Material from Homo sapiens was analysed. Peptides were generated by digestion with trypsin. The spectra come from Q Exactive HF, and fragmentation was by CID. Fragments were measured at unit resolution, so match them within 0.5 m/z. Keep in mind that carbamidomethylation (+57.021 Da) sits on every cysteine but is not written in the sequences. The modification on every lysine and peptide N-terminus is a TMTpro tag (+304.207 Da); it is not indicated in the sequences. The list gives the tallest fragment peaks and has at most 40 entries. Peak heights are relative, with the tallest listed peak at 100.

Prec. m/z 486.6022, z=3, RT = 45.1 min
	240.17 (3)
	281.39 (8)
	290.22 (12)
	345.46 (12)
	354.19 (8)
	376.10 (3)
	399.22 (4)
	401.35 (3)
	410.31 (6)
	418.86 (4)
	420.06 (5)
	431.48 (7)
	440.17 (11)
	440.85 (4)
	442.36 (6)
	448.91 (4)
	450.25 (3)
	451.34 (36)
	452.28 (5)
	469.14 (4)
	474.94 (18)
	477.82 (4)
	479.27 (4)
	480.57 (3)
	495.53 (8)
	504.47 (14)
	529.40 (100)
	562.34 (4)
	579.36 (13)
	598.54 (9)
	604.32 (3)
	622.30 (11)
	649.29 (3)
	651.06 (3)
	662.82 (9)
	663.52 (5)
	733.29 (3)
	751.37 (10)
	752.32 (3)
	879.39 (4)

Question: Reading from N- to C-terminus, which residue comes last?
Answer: Lysine (K)

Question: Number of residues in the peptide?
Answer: Residues: 7.

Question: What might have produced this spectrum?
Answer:
1. EADMQQK (98%)

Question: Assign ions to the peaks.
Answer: {"y2++": 290.22, "b5++": 440.17, "y1": 451.34, "y1 iso1": 452.28, "b6++": 504.47, "y2-NH3": 562.34, "y2": 579.36, "b4": 751.37, "b4 iso1": 752.32, "b5": 879.39}

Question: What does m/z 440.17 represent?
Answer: m/z 440.17 represents b5++, namely the first 5 residues (EADMQ), charge 2+.

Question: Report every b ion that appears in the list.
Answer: b4, b5 and b6.